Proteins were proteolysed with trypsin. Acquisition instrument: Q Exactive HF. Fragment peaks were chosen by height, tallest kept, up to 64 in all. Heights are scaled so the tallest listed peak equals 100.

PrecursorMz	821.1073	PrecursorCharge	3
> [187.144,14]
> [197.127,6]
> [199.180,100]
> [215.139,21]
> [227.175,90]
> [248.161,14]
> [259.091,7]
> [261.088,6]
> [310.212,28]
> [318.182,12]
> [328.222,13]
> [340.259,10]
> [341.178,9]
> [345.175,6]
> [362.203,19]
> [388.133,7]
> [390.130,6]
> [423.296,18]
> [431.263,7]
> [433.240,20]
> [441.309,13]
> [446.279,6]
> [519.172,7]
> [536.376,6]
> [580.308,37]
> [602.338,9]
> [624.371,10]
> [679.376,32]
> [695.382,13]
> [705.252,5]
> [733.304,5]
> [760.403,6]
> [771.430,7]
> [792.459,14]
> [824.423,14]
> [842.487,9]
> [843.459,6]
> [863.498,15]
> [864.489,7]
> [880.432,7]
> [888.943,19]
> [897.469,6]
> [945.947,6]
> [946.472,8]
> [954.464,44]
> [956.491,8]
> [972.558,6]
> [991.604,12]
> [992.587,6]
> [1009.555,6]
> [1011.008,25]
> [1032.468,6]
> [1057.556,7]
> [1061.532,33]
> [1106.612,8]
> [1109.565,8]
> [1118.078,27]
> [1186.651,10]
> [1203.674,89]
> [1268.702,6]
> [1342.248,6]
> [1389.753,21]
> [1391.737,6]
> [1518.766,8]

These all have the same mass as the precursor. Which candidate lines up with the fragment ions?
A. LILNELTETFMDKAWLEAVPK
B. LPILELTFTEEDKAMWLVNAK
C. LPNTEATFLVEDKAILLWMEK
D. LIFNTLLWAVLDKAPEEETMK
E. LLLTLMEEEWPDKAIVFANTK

Option E. Matching b and y ions: 6 for A, 1 for B, 0 for C, 2 for D and 22 for E.

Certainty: 0.99
Fragment ions: LT-CO internal (187.144); LT-H2O internal (197.127); a2 (199.180); LT internal (215.139); b2 (227.175); y2 (248.161); EE internal (259.091); ME internal (261.088); LLT-H2O internal (310.212); VFA internal (318.182); LLT internal (328.222); b3 (340.259); y3-NH3 (345.175); y3 (362.203); EEE internal (388.133); MEE internal (390.130); b4-H2O (423.296); AIVF internal (431.263); y4 (433.240); b4 (441.309); MEEE internal (519.172); b5-H2O (536.376); y5 (580.308); y11²⁺ (602.338); PDKAIV internal (624.371); y6 (679.376); y12²⁺ (695.382); y7 (792.459); y14²⁺ (824.423); y8 (863.498); y15-NH3²⁺ (880.432); y15²⁺ (888.943); y16-NH3²⁺ (945.947); y16²⁺ (954.464); y9 (991.604); y17²⁺ (1011.008); y18²⁺ (1061.532); y10 (1106.612); y19-NH3²⁺ (1109.565); y19²⁺ (1118.078); y11-NH3 (1186.651); y11 (1203.674); y12 (1389.753)